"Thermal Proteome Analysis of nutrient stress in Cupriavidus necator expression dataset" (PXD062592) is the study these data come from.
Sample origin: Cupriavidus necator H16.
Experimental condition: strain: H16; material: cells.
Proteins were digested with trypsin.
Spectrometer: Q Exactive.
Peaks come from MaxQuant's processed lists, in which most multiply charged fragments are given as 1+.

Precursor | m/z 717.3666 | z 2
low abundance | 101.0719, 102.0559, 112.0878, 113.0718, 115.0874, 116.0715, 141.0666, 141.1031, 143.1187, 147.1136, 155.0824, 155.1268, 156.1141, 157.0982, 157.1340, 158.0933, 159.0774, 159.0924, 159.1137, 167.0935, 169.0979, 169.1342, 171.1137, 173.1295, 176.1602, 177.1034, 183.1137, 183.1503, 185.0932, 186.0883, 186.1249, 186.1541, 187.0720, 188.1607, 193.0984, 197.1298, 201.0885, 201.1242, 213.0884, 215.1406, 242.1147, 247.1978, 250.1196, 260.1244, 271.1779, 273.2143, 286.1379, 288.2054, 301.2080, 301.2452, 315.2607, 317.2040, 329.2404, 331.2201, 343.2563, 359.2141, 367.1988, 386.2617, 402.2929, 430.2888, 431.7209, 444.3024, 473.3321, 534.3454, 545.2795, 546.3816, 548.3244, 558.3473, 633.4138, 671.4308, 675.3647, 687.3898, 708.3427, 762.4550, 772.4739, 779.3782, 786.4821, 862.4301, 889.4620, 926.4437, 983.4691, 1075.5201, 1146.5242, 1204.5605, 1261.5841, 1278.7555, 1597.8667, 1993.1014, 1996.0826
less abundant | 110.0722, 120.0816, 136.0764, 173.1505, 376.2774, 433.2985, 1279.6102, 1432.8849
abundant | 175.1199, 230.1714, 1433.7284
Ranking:
1) (+229.16)-EGEYAFGYLR, 99%
Error: -0.2 ppm | Peptide ends: one end was not made by the enzyme | Order not fixed by the main ion series: G2-E3
Marked peaks:
ion	m/z
cleaved tag	230.1714
precursor	1433.7284
y1	175.1199
immonium Y	136.0764
immonium F	120.0816
y1-NH3	158.0933
b7	983.4691
b5	779.3782
y9	1075.5201
b4	708.3427
immonium R-NH3	112.0878
a1	331.2201
b1	359.2141
b3	545.2795
y2	288.2054
immonium E	102.0559
y2-NH3	271.1779
y7	889.4620
b8	1146.5242
b6	926.4437